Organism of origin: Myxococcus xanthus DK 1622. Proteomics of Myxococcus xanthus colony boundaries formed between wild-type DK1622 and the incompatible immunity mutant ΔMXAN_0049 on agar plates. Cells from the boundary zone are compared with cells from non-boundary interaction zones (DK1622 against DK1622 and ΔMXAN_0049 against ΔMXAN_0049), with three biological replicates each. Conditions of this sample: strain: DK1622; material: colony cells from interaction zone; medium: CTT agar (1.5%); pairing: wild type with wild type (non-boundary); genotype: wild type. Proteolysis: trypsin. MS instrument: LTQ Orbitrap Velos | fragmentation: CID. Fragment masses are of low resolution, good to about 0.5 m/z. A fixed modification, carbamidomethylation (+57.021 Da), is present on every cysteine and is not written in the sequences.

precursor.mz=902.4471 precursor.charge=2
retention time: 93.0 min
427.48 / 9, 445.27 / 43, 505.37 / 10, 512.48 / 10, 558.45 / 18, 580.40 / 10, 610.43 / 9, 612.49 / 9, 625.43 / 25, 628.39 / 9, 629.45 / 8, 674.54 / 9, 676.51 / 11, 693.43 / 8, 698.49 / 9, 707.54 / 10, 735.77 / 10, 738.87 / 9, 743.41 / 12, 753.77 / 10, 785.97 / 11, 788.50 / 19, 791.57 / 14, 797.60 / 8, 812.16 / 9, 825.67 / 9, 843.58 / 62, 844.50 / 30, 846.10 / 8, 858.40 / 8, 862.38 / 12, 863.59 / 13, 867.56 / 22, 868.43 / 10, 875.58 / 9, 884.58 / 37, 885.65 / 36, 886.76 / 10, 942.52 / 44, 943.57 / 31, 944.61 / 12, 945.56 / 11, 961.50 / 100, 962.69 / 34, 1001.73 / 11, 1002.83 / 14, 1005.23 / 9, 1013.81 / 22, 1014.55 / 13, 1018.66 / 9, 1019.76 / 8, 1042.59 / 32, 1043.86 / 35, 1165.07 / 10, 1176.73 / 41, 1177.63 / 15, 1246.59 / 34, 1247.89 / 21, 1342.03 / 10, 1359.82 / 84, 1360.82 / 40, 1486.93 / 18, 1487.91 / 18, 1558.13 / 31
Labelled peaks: y4 = 445.27 | y5 +I = 558.45 | y8 +GDI = 843.58 | y9 +V = 942.52 | y10 +A = 1013.81 | y11 +Y = 1176.73 | y14 +PNV = 1486.93 | b6 = 628.39 | b7 +Y = 791.57 | b8 +A = 862.38 | b9 +V = 961.50 | b10 +G = 1018.66 | b12 +DI = 1246.59 | b13 +I = 1359.82 | b15 +PT = 1558.13 | b5-17 = 512.48 | b6-18 = 610.43 | b10-17 = 1001.73 | y9 M+1 = 943.57 | b9 M+1 = 962.69 | b10 M+1 = 1019.76 | y11 M+1 = 1177.63 | b13 M+1 = 1360.82 | y14 M+1 = 1487.91
Putative IDs: {"TSEPNVYAVGDIIPTPM": "99%"}
Chemical formula: C80H126N18O27S
Monoisotopic mass: 1802.8761 Da
Matched intensity: 56%
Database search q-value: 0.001
Source protein: Dihydrolipoyl dehydrogenase (lpdA, Q1D4M9)
Location: 301-317
Organism: Myxococcus xanthus
Peptide ends: one end was not made by the enzyme